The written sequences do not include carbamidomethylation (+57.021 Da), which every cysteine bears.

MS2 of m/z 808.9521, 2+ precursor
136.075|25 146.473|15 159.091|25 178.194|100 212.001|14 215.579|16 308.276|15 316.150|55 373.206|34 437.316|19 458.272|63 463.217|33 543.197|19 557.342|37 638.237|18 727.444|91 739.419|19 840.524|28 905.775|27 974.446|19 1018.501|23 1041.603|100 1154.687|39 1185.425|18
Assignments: y4 458.272; y5 557.342; y7 727.444; y8 840.524; y10 1041.603; y11 1154.687; b3 316.150; b4 463.217
Top candidate: SDLFINSIGIVPSVR
Estimated confidence: 99%
Other contenders: -
Mods: none | Molecular formula: C73H121N19O22 | Calculated monoisotopic mass: 1615.8934 Da | Precursor neutral mass: 1615.890 Da

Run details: The biological source of the sample is Homo sapiens. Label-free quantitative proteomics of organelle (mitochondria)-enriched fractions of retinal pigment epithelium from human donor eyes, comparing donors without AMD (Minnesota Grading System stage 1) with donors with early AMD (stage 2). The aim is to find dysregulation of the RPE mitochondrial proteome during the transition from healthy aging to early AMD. Sample details: material: retinal pigment epithelium, organelle-enriched fraction; clinical group: early AMD (Minnesota Grading System stage 2). Enzyme: trypsin. The instrument was Orbitrap Fusion Lumos.